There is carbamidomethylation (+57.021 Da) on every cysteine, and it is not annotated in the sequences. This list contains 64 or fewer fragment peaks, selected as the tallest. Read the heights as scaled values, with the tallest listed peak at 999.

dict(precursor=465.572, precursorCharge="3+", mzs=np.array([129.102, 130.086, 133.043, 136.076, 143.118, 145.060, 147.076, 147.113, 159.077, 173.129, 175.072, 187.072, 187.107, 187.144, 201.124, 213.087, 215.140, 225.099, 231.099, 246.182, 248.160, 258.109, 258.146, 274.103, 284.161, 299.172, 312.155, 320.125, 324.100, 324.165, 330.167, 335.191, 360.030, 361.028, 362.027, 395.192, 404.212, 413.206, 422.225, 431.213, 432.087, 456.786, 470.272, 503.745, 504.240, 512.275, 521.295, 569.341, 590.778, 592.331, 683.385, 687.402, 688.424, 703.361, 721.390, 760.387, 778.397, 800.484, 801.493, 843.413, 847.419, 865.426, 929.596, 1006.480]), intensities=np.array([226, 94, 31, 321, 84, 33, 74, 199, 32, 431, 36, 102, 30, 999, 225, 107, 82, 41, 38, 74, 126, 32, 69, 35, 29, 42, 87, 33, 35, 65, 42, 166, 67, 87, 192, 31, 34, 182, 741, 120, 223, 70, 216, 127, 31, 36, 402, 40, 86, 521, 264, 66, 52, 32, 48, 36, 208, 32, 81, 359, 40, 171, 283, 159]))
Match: TVETVSGEAVSSTK - 99%
Modified residues: none
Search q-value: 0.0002
Protein: Speckle targeted PIP5K1A-regulated poly(A) polymerase-like (LOC113496117, A0A7E5VRX5)
Location: 748-761
Residues whose order the peaks leave open: T1-V2, G7-E8
Fragment annotation: y4 = 422.225, y6 = 592.331, a2 = 173.129, y5 = 521.295, y1-H2O = 129.102, b2 = 201.124, y8 = 778.397, y1 = 147.113, b4-H2O = 413.206, y9 = 865.426, y3 = 335.191, y2 = 248.160, b4 = 431.213, internal ET-H2O = 213.087, internal GE = 187.072, y1-NH3 = 130.086, b3-H2O = 312.155, internal SS-CO = 147.076, internal AVS = 258.146, b3 = 330.167, y9-H2O = 847.419, internal ET = 231.099, b5-H2O = 512.275, y8-H2O = 760.387, internal SS = 175.072, internal SGE = 274.103, y4-H2O = 404.212, internal SG = 145.060, internal GE-CO = 159.077, y7-H2O = 703.361, internal GEA = 258.109, internal VS = 187.107

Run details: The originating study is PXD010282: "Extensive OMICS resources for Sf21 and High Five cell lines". Species in the dataset: Spodoptera frugiperda and Trichoplusia ni. Conditions of this sample: strain: High Five; material: cells; extract: tryptic peptides, high pH reversed-phase prefractionated; method: MaxQuant Andromeda peak list, HCD FTMS. The enzyme used for digestion was trypsin. The peak lists were processed by MaxQuant, which moves fragments of known charge to their 1+ m/z.